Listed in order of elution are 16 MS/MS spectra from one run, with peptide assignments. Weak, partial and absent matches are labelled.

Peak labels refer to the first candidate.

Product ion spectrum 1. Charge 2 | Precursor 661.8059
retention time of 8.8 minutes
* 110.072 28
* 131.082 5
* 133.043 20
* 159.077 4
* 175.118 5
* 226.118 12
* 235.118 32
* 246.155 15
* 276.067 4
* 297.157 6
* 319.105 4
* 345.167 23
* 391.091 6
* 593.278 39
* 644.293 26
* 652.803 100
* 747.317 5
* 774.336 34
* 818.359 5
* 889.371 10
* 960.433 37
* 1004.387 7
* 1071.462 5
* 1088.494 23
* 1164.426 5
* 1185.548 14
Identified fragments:
110.072,imm(H)
175.118,y1
226.118,int PQ
235.118,b2
246.155,y2
297.157,int PQA
345.167,b3-H2O
593.278,y11²⁺
652.803,precursor-H2O²⁺
747.317,y6
818.359,y7
960.433,y9
1071.462,y10-NH3
1088.494,y10
1185.548,y11
Candidates, best first:
1. HPQAAANED(me)EAR 45%
2. HPQAAANE(me)DEAR 20%
3. HPQAAANEDE(me)AR 20%
These differ only in where the modification sits.

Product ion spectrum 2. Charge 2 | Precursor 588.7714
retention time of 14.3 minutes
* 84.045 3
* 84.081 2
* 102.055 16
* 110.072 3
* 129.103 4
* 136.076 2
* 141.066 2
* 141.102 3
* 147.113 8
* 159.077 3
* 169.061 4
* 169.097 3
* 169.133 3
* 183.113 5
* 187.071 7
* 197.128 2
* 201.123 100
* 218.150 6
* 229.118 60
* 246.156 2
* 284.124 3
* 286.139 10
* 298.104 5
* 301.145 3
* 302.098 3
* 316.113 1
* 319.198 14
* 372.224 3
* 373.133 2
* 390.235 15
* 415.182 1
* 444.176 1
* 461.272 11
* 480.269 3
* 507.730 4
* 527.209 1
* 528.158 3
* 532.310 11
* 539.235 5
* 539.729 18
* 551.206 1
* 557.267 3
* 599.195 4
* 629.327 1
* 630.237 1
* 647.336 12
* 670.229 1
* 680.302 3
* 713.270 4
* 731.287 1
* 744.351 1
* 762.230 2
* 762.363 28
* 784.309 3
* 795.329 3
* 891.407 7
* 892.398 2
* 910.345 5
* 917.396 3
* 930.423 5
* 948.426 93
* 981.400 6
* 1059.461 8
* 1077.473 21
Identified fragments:
84.045,imm(E-H2O)
84.081,imm(K-NH3)
102.055,imm(E)
129.103,y1-H2O
147.113,y1
159.077,int EG-CO
169.061,int EG-H2O
187.071,int EG
201.123,a2
218.150,y2
229.118,b2
286.139,b3
298.104,int EGE-H2O
302.098,int GED
316.113,int EGE
319.198,y3
372.224,y4-H2O
373.133,int DDAA
390.235,y4
415.182,b4
461.272,y5
532.310,y6
539.235,y11²⁺
629.327,y7-H2O
647.336,y7
744.351,y8-H2O
762.363,y8
891.407,y9
930.423,y10-H2O
948.426,y10
1059.461,y11-H2O
1077.473,y11
Candidates, best first:
1. VEGEDDAAATAK 99%

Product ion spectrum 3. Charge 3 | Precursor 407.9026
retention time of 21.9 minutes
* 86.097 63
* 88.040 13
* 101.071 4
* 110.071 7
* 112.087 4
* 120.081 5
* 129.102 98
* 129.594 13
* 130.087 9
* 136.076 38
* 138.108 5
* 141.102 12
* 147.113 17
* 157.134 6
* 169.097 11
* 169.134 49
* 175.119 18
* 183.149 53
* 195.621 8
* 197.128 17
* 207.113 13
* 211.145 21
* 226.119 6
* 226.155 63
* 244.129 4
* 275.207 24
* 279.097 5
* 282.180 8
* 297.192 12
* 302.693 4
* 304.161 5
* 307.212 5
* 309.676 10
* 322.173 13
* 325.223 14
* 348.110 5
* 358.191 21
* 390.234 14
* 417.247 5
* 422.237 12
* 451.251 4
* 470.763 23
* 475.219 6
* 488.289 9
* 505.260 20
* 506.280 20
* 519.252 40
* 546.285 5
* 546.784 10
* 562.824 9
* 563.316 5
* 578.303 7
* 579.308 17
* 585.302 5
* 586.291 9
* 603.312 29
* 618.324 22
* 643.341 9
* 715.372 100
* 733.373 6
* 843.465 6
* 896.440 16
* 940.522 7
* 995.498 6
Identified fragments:
86.097,imm(L/I)
101.071,imm(Q)
112.087,imm(R-NH3)
175.119,y1
183.149,a2
211.145,b2
282.180,b3
297.192,int APK
302.693,b6²⁺
304.161,y2
325.223,int KPV
358.191,y6²⁺
422.237,y7²⁺
470.763,y8²⁺
506.280,y9²⁺
519.252,y4
562.824,y10²⁺
618.324,y5
715.372,y6
843.465,y7
940.522,y8
Candidates, best first:
1. PLAPKPVSQER 99%

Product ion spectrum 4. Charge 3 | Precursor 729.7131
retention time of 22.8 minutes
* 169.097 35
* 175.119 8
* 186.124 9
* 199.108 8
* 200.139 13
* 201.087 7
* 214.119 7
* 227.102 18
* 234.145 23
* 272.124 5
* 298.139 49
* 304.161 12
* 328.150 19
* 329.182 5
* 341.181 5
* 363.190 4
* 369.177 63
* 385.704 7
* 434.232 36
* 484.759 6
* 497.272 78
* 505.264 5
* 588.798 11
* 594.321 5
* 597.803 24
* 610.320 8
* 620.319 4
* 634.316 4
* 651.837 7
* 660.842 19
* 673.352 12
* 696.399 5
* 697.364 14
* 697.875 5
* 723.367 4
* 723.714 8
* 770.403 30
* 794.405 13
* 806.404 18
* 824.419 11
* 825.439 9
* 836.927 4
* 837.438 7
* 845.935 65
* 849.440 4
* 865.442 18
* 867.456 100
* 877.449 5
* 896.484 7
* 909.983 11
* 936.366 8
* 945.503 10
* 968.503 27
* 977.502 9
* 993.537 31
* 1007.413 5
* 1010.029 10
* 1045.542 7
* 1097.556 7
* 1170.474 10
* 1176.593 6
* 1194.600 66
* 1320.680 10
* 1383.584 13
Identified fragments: none
Candidates, best first: unknown

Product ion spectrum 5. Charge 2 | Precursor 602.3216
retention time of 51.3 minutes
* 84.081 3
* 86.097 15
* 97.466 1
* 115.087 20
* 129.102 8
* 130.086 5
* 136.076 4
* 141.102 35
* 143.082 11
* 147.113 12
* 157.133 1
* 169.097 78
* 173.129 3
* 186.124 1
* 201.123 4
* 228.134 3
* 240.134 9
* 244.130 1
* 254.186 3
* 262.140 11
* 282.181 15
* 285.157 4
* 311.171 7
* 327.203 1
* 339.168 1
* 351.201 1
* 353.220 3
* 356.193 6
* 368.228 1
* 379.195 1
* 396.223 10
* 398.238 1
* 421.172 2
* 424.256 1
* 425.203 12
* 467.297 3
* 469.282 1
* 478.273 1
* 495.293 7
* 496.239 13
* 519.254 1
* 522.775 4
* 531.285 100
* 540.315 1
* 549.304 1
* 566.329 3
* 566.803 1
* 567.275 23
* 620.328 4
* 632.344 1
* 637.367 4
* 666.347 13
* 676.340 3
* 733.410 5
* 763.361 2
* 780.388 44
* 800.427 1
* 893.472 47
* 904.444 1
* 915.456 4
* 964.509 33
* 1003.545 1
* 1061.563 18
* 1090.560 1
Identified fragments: none
Candidates, best first: no confident match

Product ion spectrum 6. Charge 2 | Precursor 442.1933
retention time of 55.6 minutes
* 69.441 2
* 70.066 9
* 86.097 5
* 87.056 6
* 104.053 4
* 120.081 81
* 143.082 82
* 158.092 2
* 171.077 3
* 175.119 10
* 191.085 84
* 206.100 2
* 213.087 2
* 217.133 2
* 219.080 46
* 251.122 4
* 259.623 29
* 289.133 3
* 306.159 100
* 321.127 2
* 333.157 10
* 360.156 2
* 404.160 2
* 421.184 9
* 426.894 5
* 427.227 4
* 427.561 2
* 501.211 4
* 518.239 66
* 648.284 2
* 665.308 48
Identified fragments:
70.066,imm(P)
104.053,imm(M)
120.081,imm(F)
158.092,y1-NH3
175.119,y1
191.085,a2
213.087,int PD
219.080,b2
259.623,y4²⁺
289.133,y2-NH3
306.159,y2
333.157,y5²⁺
360.156,int FPD
404.160,y3-NH3
421.184,y3
501.211,y4-NH3
518.239,y4
648.284,y5-NH3
665.308,y5
Candidates, best first:
1. SMFPDMR 99%

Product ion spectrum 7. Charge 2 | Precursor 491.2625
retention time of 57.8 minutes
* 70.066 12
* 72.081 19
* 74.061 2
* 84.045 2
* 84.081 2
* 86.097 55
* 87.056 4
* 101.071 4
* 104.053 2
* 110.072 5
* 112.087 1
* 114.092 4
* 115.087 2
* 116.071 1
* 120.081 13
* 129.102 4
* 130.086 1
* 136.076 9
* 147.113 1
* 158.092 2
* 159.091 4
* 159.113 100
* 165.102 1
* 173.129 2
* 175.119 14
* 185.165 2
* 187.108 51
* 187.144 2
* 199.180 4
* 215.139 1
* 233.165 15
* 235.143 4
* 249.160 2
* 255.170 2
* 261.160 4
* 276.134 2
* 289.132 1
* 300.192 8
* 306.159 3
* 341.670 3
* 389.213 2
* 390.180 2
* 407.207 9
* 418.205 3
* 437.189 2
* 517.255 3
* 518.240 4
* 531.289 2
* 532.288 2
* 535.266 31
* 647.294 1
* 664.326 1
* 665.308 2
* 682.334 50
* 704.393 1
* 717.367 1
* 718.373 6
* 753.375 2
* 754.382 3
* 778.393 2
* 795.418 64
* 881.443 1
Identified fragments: none
Candidates, best first: no peptide assigned

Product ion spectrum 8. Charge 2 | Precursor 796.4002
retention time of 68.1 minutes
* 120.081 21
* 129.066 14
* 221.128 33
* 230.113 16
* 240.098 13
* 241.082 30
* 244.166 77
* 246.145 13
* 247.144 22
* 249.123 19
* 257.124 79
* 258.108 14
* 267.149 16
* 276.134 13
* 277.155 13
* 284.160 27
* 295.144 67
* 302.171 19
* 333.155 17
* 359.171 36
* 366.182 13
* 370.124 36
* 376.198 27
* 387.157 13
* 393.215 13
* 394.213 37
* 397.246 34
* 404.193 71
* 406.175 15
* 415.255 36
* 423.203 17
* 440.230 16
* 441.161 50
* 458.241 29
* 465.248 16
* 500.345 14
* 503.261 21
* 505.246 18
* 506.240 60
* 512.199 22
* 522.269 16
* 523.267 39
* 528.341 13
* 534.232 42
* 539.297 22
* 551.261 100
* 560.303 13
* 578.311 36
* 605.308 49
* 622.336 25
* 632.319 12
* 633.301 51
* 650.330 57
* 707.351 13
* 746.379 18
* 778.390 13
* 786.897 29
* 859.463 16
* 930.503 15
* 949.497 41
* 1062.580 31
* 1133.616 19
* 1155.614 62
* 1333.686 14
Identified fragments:
230.113,a2
240.098,b2-H2O
241.082,b2-NH3
244.166,y2
258.108,b2
284.160,int SVP
370.124,b3-NH3
441.161,b4-NH3
512.199,b5-NH3
786.897,precursor-H2O²⁺
949.497,y8
1062.580,y9
1133.616,y10
1333.686,y12
Candidates, best first:
1. QEEAAIDLYQSVPK at M+1 85%

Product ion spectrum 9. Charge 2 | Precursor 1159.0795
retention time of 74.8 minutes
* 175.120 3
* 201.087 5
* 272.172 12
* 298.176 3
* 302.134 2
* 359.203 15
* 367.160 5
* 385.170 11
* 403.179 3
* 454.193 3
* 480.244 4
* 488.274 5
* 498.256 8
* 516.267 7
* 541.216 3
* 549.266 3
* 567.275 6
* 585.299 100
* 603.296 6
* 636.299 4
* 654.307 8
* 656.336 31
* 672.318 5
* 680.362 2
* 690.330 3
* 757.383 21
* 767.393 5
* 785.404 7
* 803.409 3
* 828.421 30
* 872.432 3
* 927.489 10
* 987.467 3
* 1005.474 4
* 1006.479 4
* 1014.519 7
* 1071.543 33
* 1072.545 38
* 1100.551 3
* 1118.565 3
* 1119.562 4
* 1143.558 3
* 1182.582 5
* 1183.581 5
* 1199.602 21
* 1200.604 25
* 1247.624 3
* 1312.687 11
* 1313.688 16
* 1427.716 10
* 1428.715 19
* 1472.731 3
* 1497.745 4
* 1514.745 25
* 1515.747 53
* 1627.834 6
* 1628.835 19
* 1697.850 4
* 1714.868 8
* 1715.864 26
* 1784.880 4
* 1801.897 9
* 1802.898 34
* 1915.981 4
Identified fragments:
175.120,y1
272.172,y2
302.134,b3
359.203,y3
385.170,b4-H2O
403.179,b4
488.274,a5
498.256,b5-H2O
516.267,b5
585.299,y5
603.296,b6
656.336,y6
672.318,b7-H2O
690.330,b7
757.383,y7
785.404,b8-H2O
803.409,b8
828.421,y8
872.432,b9-H2O
927.489,y9
987.467,b10-H2O
1005.474,b10
1006.479,b10 iso1
1014.519,y10
1071.543,y11
1072.545,y11 iso1
1100.551,b11-H2O
1118.565,b11
1119.562,b11 iso1
1182.582,y12-NH3
1183.581,y12-NH3 iso1
1199.602,y12
1200.604,y12 iso1
1312.687,y13
1313.688,y13 iso1
1427.716,y14
1514.745,y15
1627.834,y16
1714.868,y17
1784.880,y18-NH3
1801.897,y18
Candidates, best first:
1. AE(me)STLSSLSDLQGSVATAPESPR 60%

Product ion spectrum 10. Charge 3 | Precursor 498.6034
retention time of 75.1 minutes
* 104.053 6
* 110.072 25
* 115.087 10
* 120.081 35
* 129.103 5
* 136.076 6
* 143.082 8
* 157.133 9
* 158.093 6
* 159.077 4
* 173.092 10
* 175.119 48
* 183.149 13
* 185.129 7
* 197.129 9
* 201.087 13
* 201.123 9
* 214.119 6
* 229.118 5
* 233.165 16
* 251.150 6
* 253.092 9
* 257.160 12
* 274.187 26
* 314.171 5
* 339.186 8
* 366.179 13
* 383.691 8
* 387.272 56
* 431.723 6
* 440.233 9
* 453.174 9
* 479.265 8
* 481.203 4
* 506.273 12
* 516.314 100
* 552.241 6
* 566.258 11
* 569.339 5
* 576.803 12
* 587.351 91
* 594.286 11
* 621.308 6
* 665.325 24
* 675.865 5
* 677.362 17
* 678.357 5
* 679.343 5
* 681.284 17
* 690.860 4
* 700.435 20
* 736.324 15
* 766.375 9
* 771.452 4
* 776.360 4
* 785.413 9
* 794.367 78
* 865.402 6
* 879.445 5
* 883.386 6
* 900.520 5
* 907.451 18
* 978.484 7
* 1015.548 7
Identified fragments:
110.072,imm(H)
157.133,int LA-CO
158.093,y1-NH3
173.092,int AE-CO
175.119,y1
185.129,int LA
201.087,int AE
201.123,a2
229.118,b2
251.150,int IH
253.092,int HD
257.160,y2-NH3
274.187,y2
314.171,int AEL
366.179,int DIH
453.174,int HDAE
479.265,b4
481.203,int DIHD
516.314,y4
569.339,y5-H2O
576.803,y10²⁺
587.351,y5
594.286,b5
665.325,b6
690.860,y12²⁺
700.435,y6
766.375,a7
776.360,b7-H2O
794.367,b7
900.520,y8
907.451,b8
978.484,b9
1015.548,y9
Candidates, best first:
1. LDIHDAELAE(me)VVR 55%

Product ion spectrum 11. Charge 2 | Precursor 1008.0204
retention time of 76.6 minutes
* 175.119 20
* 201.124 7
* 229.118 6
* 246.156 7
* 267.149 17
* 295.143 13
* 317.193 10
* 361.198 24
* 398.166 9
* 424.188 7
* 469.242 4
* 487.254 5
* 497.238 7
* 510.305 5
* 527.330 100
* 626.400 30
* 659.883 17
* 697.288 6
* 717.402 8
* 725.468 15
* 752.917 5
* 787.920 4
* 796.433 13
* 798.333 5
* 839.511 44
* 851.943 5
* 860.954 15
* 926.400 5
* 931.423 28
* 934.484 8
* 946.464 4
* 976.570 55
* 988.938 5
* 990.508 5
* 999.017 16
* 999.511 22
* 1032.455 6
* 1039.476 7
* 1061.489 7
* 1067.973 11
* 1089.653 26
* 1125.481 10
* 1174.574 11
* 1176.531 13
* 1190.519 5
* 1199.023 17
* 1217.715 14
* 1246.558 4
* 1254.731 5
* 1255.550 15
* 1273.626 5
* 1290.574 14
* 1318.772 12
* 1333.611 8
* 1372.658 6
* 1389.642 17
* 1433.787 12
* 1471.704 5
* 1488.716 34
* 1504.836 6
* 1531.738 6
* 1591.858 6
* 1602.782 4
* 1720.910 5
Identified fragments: none
Candidates, best first: not identified

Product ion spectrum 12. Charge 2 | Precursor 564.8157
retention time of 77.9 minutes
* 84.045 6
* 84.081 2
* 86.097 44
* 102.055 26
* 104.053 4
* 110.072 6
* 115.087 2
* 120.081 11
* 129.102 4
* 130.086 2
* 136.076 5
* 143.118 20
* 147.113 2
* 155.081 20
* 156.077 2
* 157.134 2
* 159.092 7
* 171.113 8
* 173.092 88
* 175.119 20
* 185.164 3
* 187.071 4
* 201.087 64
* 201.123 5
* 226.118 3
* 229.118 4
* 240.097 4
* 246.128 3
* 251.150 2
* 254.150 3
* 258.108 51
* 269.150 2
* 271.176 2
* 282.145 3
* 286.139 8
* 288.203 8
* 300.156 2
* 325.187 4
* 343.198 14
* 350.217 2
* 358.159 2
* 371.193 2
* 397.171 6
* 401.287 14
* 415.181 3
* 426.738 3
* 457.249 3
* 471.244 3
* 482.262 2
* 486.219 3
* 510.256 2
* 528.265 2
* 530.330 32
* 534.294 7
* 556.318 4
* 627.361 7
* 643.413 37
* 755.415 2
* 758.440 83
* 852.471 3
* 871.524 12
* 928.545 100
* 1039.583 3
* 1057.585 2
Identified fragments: none
Candidates, best first: unassigned

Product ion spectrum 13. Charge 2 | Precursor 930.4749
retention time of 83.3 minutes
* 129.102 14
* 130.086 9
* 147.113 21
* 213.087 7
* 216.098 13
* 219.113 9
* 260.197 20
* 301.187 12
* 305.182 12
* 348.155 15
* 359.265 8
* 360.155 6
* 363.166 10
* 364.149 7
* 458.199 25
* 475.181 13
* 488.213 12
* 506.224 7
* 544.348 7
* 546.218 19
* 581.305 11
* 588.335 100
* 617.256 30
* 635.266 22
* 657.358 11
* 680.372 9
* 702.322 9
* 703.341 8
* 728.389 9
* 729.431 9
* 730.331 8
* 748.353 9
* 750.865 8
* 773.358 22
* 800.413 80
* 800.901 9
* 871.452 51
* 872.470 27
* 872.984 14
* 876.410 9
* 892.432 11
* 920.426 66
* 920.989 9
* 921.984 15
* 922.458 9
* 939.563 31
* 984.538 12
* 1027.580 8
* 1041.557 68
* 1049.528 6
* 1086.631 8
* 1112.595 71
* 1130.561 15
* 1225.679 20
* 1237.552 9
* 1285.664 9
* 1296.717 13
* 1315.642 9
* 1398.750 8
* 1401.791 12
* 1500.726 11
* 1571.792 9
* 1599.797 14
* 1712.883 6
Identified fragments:
129.102,y1-H2O
130.086,y1-NH3
147.113,y1
213.087,b2-H2O
305.182,y3
360.155,b3-H2O
364.149,int TFD
475.181,b4-H2O
546.218,b5-H2O
588.335,y6
617.256,b6-H2O
635.266,b6
748.353,b7
800.413,y8
871.452,y9
876.410,b9
984.538,y10
1041.557,y11
1112.595,y12
1225.679,y13
1296.717,y14
1712.883,y18-H2O
Candidates, best first:
1. ETFDAAIAGLAPDPSVSAK 99%

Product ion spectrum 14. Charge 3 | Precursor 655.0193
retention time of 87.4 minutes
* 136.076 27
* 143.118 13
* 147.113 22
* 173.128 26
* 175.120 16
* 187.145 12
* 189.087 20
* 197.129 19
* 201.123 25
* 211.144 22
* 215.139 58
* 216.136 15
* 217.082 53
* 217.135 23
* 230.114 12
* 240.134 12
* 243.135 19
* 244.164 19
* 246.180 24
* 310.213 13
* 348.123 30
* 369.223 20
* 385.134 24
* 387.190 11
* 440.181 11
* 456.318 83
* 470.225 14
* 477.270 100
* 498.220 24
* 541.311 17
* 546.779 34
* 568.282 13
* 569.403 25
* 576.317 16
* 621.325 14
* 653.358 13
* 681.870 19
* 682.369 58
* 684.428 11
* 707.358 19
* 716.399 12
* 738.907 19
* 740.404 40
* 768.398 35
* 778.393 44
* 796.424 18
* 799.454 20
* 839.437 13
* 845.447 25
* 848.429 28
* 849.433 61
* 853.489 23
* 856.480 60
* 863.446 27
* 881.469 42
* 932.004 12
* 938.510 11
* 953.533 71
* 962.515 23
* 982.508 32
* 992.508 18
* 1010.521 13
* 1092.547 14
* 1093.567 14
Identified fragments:
136.076,imm(Y)
147.113,y1
215.139,a2
243.135,b2
246.180,y2
310.213,int PIV
385.134,int PGDD
440.181,int YD(me)F
456.318,y4
477.270,y9²⁺
498.220,int PGDDI
569.403,y5
684.428,y6
716.399,b6-H2O
799.454,y7
845.447,b7-H2O
856.480,y8
863.446,b7
953.533,y9
992.508,b8-H2O
1010.521,b8
Candidates, best first:
1. ELLSKYD(me)FPGDDIPIVK 90%

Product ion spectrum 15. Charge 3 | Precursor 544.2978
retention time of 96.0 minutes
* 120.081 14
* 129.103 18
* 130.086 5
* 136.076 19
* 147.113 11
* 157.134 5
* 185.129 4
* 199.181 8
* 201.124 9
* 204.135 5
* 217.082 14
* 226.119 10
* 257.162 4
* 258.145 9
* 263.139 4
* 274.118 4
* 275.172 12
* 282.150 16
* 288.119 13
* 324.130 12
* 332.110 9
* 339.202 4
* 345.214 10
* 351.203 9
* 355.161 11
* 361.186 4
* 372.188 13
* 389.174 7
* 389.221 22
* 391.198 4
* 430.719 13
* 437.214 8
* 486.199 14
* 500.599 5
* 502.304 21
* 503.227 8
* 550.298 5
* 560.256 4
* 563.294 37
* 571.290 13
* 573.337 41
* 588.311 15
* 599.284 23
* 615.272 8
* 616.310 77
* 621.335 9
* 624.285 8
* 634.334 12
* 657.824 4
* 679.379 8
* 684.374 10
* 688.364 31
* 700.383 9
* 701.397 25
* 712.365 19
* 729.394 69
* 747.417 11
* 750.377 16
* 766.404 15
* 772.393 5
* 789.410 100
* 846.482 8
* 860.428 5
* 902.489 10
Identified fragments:
120.081,imm(F)
129.103,y1-H2O
130.086,y1-NH3
147.113,y1
204.135,y2
324.130,b3
351.203,y3
437.214,b4
550.298,b5
621.335,b6
679.379,y7
750.377,b7
766.404,y8
Candidates, best first:
1. DHAIIAEISGTVAFGK at M+2 90%

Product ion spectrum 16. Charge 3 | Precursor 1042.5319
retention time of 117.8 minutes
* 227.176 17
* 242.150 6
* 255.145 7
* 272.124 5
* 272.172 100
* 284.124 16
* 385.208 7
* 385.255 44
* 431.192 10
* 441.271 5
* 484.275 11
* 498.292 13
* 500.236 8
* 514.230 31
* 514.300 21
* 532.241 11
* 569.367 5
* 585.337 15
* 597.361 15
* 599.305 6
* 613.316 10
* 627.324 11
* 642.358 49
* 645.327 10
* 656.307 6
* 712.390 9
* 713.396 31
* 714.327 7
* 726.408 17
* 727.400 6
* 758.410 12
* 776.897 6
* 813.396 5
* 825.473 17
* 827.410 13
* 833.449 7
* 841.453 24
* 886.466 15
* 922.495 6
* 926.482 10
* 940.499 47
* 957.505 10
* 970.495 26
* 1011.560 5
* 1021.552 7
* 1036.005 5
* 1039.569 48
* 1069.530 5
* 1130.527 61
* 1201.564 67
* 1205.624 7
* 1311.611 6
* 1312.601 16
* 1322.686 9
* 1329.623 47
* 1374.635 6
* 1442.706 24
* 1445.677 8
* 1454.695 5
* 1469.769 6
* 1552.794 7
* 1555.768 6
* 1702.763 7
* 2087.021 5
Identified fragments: none
Candidates, best first: not identified

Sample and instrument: Material from Methylocystis hydrogenophila was analysed. The study tests whether the type IIa methanotroph Methylocystis sp. strain SC2 can use hydrogen together with methane to raise biomass and protein yield. Cultures were grown at different CH4/O2 ratios with or without added H2, and their proteomes were compared by label-free proteomics. Sample conditions: strain: SC2; material: cells. Enzyme used for proteolysis: trypsin. Spectrometer: Q Exactive.